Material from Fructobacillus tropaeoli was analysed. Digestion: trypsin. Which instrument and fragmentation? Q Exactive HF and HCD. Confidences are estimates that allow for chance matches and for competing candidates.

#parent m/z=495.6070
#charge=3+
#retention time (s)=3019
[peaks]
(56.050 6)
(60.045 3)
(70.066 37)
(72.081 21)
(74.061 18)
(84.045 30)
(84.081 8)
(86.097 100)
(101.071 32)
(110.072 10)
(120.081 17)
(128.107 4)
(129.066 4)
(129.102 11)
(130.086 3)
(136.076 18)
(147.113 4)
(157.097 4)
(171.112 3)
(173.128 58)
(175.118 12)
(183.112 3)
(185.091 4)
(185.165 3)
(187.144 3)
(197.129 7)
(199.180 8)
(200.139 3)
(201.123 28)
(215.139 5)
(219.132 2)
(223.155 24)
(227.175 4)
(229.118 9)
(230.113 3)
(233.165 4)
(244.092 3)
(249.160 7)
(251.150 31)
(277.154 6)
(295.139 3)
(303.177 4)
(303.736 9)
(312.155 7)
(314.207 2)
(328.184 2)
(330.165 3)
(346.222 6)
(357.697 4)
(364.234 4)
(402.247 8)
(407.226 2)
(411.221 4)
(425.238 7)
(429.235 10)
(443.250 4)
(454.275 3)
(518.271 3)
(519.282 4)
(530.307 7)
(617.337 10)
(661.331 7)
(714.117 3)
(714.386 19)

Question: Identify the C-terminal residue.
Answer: Arginine (R)

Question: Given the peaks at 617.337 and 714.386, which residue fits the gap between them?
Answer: The residue mass of proline (P) is 97.053, which matches the gap of 97.049.

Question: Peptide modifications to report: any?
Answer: None.

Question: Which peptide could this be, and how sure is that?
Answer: TVLDLTQPSQVQR (99%)

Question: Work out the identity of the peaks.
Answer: immonium S at 60.05; immonium P at 70.07; immonium V at 72.08; a1 at 74.06; immonium Q-NH3 at 84.05; immonium L/I at 86.10; immonium Q at 101.07; internal PS-CO at 157.10; a2 at 173.13; y1 at 175.12; b2-H2O at 183.11; internal PS at 185.09; internal LT-CO at 187.14; internal LT-H2O at 197.13; b2 at 201.12; internal LT at 215.14; internal LD at 229.12; internal TQ at 230.11; y2 at 303.18; internal DLT-H2O at 312.16; b3 at 314.21; internal VLD at 328.18; internal DLT at 330.17; y6++ at 357.70; y3 at 402.25; b4-H2O at 411.22; b4 at 429.24; internal LDLT at 443.25; y4 at 530.31; y5 at 617.34; y6 at 714.39